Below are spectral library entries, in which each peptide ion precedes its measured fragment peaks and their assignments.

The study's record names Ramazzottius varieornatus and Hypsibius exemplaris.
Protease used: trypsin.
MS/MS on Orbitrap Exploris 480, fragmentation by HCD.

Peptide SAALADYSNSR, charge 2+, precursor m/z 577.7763
[120.081,5%]
[131.081,24%] a2
[157.134,20%] internal AL-CO
[159.076,45%] b2
[175.118,3%] y1
[185.092,14%]
[185.128,12%] internal AL
[187.145,3%]
[197.842,2%]
[198.348,2%]
[212.103,4%] b3-H2O
[230.114,69%] b3
[230.143,3%]
[256.131,4%]
[256.163,3%] internal AAL
[298.179,2%]
[301.152,3%]
[315.202,6%] a4
[343.198,9%] b4
[376.194,4%] y3
[386.240,3%]
[396.225,3%] b5-H2O
[407.931,2%]
[463.225,13%] y4
[568.769,2%] prec-H2O^2
[626.288,36%] y5
[741.318,60%] y6
[753.264,4%]
[755.252,5%]
[788.850,2%]
[794.351,2%] y7-H2O
[795.342,4%]
[812.158,2%]
[812.354,100%] y7
[812.555,3%]
[868.361,2%]
[907.426,3%] y8-H2O
[925.437,31%] y8
[996.471,21%] y9
Assignment confidence: secure

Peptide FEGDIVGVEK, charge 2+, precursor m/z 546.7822
[120.081,100%] F immonium
[120.323,1%]
[124.038,1%]
[129.102,5%] y1-H2O
[130.087,3%] y1-NH3
[136.076,10%]
[147.112,5%] y1
[157.098,2%] internal VG
[172.095,1%]
[173.128,9%]
[186.091,7%]
[201.124,8%] internal DI-CO
[204.102,1%]
[229.120,1%] internal DI
[240.134,2%]
[249.124,57%] a2
[251.103,1%]
[258.145,5%] y2-H2O
[276.156,8%] y2
[277.118,17%] b2
[279.098,1%]
[286.139,3%] internal GDI
[331.234,1%]
[334.140,2%] b3
[357.214,2%] y3-H2O
[369.178,2%]
[375.224,3%] y3
[385.209,4%] internal GDIV
[387.191,1%]
[397.168,1%]
[410.206,2%]
[411.216,2%]
[414.236,2%] y4-H2O
[432.246,18%] y4
[439.257,1%]
[442.231,5%]
[449.168,3%] b4
[474.198,2%]
[513.301,2%] y5-H2O
[514.254,2%]
[531.315,12%] y5
[541.299,3%]
[571.276,2%]
[595.342,1%]
[642.341,1%]
[644.397,9%] y6
[670.342,2%]
[673.311,1%]
[737.434,1%]
[759.422,3%] y7
[798.432,1%] y8-H2O
[815.429,3%]
[816.447,60%] y8
[820.424,5%]
[891.454,2%]
[927.484,4%] y9-H2O
[930.448,2%]
[945.491,18%] y9
Assignment confidence: secure

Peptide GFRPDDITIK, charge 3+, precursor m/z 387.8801
[121.085,5%]
[123.117,4%]
[129.102,28%] y1-H2O
[130.086,42%] y1-NH3
[143.118,4%]
[147.113,84%] y1
[157.109,3%]
[177.102,75%] a2
[181.102,9%] b3^2
[181.123,3%] y3^2
[187.144,41%] internal IT-CO
[188.092,4%]
[201.124,7%]
[202.108,2%]
[205.097,8%] b2
[213.087,6%] internal PD
[215.139,8%] internal IT
[229.116,3%]
[242.186,3%] y2-H2O
[253.178,3%]
[258.632,4%]
[260.197,19%] y2
[287.148,12%]
[304.177,7%] internal FR
[310.105,2%]
[316.146,3%]
[328.113,12%] internal PDD
[330.164,3%] internal DIT
[333.205,3%] a3
[344.656,4%] b6^2
[349.678,3%]
[361.197,20%] b3
[361.246,44%] y3
[369.190,11%] internal RPD
[378.195,3%]
[378.687,4%]
[401.224,3%] y7^2
[466.203,3%]
[467.187,3%]
[470.267,4%] y8-H2O^2
[474.329,11%] y4
[479.272,29%] y8^2
[484.216,22%] internal RPDD
[516.255,4%] internal FRPD
[543.802,3%] y9-H2O^2
[552.806,7%] y9^2
[573.279,15%] b5
[589.357,7%] y5
[597.303,4%]
[616.324,7%]
[631.283,16%]
[654.322,3%]
[670.306,3%]
[671.297,2%]
[680.342,9%]
[681.326,2%]
[688.306,100%] b6
[688.460,3%]
[698.345,14%]
[704.378,5%] y6
[783.429,6%] y7-H2O
[801.420,8%]
[811.436,6%]
[845.428,4%]
Assignment confidence: secure